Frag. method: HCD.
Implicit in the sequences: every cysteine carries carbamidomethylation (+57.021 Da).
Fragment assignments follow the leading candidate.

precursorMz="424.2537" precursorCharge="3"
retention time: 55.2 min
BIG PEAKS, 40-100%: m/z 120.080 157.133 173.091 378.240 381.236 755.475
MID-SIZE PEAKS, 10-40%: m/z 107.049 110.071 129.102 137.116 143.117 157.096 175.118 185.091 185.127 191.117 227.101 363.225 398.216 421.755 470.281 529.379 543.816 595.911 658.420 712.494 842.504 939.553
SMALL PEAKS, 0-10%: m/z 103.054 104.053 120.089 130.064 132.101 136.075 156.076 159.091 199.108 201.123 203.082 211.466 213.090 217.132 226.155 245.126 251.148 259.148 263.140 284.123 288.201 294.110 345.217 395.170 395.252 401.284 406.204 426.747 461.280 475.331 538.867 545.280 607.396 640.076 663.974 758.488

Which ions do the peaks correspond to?
175.118  y1
288.201  y2
401.284  y3
529.379  y4
658.420  y5
755.475  y6
378.240  y6^2+
842.504  y7
421.755  y7^2+
939.553  y8
470.281  y8^2+
543.816  y9^2+
185.127  b2
461.280  y8-18^2+
157.133  a2
157.096  int. PS-28
185.091  int. PS
199.108  int. PE-28
217.132  int. FP-28
227.101  int. PE
245.126  int. FP
120.080  immonium F

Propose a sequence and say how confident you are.
  LAFPSPEKLLR, near certain

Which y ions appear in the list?
y1, y2, y3, y4, y5, y6, y7, y8 and y9.

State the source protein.
Ran GTPase-activating protein 1 (RANGAP1, P46060), residues 438 to 448.

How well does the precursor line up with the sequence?
Expected m/z 424.2554; deviation -4.1 ppm.

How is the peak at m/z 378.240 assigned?
At m/z 378.240: y6^2+, corresponding to the last 6 residues (PEKLLR), charge 2+.